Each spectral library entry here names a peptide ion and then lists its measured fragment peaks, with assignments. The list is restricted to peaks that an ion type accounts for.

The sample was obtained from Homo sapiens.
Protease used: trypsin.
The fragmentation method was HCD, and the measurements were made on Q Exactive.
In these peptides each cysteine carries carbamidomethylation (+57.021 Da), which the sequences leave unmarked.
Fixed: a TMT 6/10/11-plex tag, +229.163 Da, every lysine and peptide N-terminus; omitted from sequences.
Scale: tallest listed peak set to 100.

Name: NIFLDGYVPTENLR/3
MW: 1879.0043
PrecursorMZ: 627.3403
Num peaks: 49
120.081 20 F immonium
136.076 61 Y immonium
158.093 6 y1-NH3+
171.113 7 internal PT-CO
173.056 2 internal DG
175.119 16 y1+
181.097 5 internal PT-H2O
199.108 5 internal PT
200.140 4 internal NL-CO
201.123 1 internal LD-CO
203.103 1 internal TE-CO
226.082 1 internal EN-H2O
228.134 2 internal NL
229.119 5 internal LD
230.170 19 whole tag
231.097 3 internal TE
233.165 2 internal IF-CO
244.092 2 internal EN
261.160 1 internal IF
271.176 4 y2-NH3+
286.140 1 internal LDG
288.203 5 y2+
310.141 4 internal PTE-H2O
316.218 2 a1+
328.151 3 internal PTE
344.214 29 b1+
345.140 3 internal TEN
365.198 10 y6++
385.220 4 y3-NH3+
402.246 12 y3+
429.302 18 a2+
442.194 8 internal PTEN
457.298 50 b2+
513.277 2 y4-H2O+
531.289 10 y4+
555.277 3 internal PTENL
576.372 6 a3+
604.366 48 b3+
632.337 21 y5+
689.456 3 a4+
711.378 7 y6-H2O+
712.367 7 y12++
717.450 12 b4+
729.390 100 y6+
828.458 8 y7+
832.477 30 b5+
889.499 45 b6+
1024.567 17 a7+
1052.563 12 b7+
Probability: 0.99

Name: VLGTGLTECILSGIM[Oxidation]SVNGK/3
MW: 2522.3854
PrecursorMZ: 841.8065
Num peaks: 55
133.043 33 C(cam) immonium
143.118 8 internal LG-CO
171.113 7 internal LG
183.113 4 internal LS-H2O
197.129 8 internal LT-H2O
201.124 6 internal LS
213.087 10 internal TE-H2O
215.139 7 internal LT
230.170 76 whole tag
231.098 11 internal TE
240.135 7 internal LSG-H2O
246.127 14 internal CI-CO
254.150 6 internal LGT-H2O
258.145 6 internal LSG
272.160 6 internal LGT
274.122 8 internal CI
290.081 8 internal EC
301.244 15 a1+
329.239 29 b1+
358.218 4 y5-H2O++
376.276 34 y1+
391.128 6 internal TEC
433.297 50 y2+
442.323 24 b2+
499.344 14 b3+
530.315 11 y3-NH3+
547.340 77 y3+
572.398 5 a4+
600.392 27 b4+
639.401 4 b5-H2O+
646.409 20 y4+
657.414 64 b5+
715.430 67 y5-H2O+
733.442 10 y5+
742.503 14 a6+
770.498 100 b6+
816.478 64 y6-CH4SO+
853.535 15 b7-H2O+
871.546 45 b7+
929.562 16 y7-CH4SO+
972.596 9 a8+
982.580 12 b8-H2O+
986.584 40 y8-CH4SO+
1000.588 68 b8+
1073.616 63 y9-CH4SO+
1132.625 20 a9+
1142.616 5 b9-H2O+
1160.620 72 b9+
1186.699 35 y10-CH4SO+
1245.707 6 a10+
1273.702 19 b10+
1299.786 4 y11-CH4SO+
1386.783 7 b11+
1512.831 4 b13-H2O+
1530.844 4 b13+
Probability: 0.90

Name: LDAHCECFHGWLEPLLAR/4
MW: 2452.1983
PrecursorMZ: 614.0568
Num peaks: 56
120.081 22 F immonium
133.043 9 C(cam) immonium
158.093 10 y1-NH3+
159.092 51 W immonium
175.119 35 y1+
183.150 19 internal PL-CO
185.129 5 internal LA
195.088 8 internal HG
209.103 10 internal AH
211.144 25 internal PL
216.114 6 internal GW-CO
227.103 2 internal EP
229.130 8 y2-NH3+
230.170 35 whole tag
243.134 6 internal LE
244.108 12 internal GW
246.156 8 y2+
257.140 6 internal FH-CO
285.134 3 internal FH
285.192 6 y5++
290.081 9 internal CE
315.260 8 a1+
324.228 9 internal PLL
333.692 12 b4++
342.215 11 y3-NH3+
343.255 15 b1+
359.241 23 y3+
381.167 5 internal HGW
395.266 4 internal PLLA
413.708 17 b5++
450.112 12 internal CEC
458.282 95 b2+
467.209 9 b9+++
472.325 18 y4+
478.230 26 b6++
486.215 9 b10+++
501.324 9 a3+
529.320 56 b3+
552.352 13 y5-NH3+
558.245 44 b7++
569.378 100 y5+
631.780 12 b8++
638.385 10 a4+
666.378 27 b4+
680.412 8 y6-H2O+
698.421 21 y6+
700.308 9 b9++
728.821 21 b10++
811.505 33 y7+
826.406 5 b5+
955.453 5 b6+
997.583 9 y8+
1054.607 20 y9+
1115.482 9 b7+
1234.563 7 a8+
1262.549 9 b8+
Probability: 0.99

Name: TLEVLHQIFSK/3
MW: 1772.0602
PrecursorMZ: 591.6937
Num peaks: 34
120.081 9 F immonium
214.155 8 internal QI-CO
223.155 3 y2-H2O++
230.170 35 whole tag
242.149 2 internal QI
251.150 6 internal LH
266.125 15 internal HQ
303.223 2 a1+
331.218 10 b1+
376.276 26 y1+
379.210 5 internal LHQ
416.308 3 a2+
417.258 3 y5-H2O++
444.302 13 b2+
461.781 20 b6++
463.308 45 y2+
494.792 2 y6++
525.811 18 b7++
545.351 10 a3+
573.345 90 b3+
582.354 2 b8++
586.018 2 p-NH3+++
610.377 72 y3+
644.418 14 a4+
672.414 100 b4+
723.461 42 y4+
757.503 8 a5+
785.498 99 b5+
833.511 3 y5-H2O+
834.496 10 y5-NH3+
851.520 16 y5+
894.566 3 a6+
922.557 7 b6+
988.576 4 y6+
Probability: 0.99

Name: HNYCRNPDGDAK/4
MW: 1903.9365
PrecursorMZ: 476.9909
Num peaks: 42
133.043 3 C(cam) immonium
136.076 27 Y immonium
184.118 15 b1++
213.087 3 internal PD
224.160 5 y2++
230.170 69 whole tag
241.140 19 b2++
270.108 3 internal PDG
322.671 9 b3++
339.234 16 a1+
358.841 8 b6+++
359.249 2 y1-NH3+
367.229 57 b1+
376.276 100 y1+
385.136 2 internal PDGD
429.536 2 b8+++
431.183 3 internal CRN
447.313 66 y2+
453.278 2 a2+
472.223 8 b5-NH3++
480.737 13 b5++
481.272 20 b2+
529.246 24 b6-NH3++
537.759 42 b6++
551.293 2 y8++
562.339 13 y3+
594.246 2 internal NYCR
601.353 3 y4-H2O+
616.344 2 a3+
619.363 21 y4+
631.309 6 y9++
635.285 2 b8-NH3++
643.799 13 b8++
644.336 7 b3+
672.311 2 b9++
720.816 2 b10-H2O++
729.822 7 b10++
730.322 8 b10++ iso1
734.390 3 y5+
804.371 4 b4+
813.426 2 y6-H2O+
831.444 4 y6+
Probability: 0.99